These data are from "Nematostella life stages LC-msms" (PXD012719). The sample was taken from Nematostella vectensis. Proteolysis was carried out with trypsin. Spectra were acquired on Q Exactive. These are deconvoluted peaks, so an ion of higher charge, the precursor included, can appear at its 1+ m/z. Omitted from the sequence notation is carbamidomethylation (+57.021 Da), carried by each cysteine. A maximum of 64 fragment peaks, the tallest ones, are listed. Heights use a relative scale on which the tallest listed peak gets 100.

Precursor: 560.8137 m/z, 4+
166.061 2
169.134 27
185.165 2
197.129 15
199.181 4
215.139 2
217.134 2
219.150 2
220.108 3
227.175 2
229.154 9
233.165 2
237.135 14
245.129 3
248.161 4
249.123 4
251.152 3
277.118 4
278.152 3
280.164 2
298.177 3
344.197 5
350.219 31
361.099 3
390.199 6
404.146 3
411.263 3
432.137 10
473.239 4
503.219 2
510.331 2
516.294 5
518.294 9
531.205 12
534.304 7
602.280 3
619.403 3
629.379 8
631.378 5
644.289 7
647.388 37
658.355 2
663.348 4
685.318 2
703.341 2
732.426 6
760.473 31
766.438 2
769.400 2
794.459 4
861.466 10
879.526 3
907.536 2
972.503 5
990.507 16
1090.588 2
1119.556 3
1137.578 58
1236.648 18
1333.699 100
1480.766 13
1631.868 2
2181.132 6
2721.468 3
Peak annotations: y_3 = 390.199 | y_4 = 518.294 | y_5 = 631.378 | y_6 = 732.426 | y_7 = 861.466 | y_8 = 990.507 | y_9 = 1137.578 | y_10 = 1236.648 | y_11 = 1333.699 | y_12 = 1480.766 | b_2 = 237.135 | b_3 = 350.219 | b_5 = 534.304 | b_6 = 647.388 | b_7 = 760.473 | b_8 = 907.536 | y_8-H2O = 972.503 | y_11-H2O++ = 658.355 | b_5-H2O = 516.294 | b_6-H2O = 629.379 | PV-CO internal = 169.134 | PV internal = 197.129 | LL-CO internal = 199.181 | TI internal = 215.139 | FP-CO internal = 217.134 | LL internal = 227.175 | FP internal = 245.129 | FE-CO internal = 249.123 | HI internal = 251.152 | FE internal = 277.118 | IPS-H2O internal = 280.164 | IPS internal = 298.177 | FPV internal = 344.197 | IPSL internal = 411.263 | PVFE internal = 473.239 | PVFEE internal = 602.280
Proposed sequence: VHIPSLLFPVFEETIKNEK (prob. 0.99)
Formula: C106H166N24O29 | Error: +0.2 ppm | Share of listed intensity explained: 82% | Protein: Phytanoyl-CoA dioxygenase (NEMVEDRAFT_v1g238707, A7RJA0) | Protein's organism: Nematostella vectensis | Observed mass: 2239.226 Da | Order taken from the database: V1-H2, P4-S5, N17-K19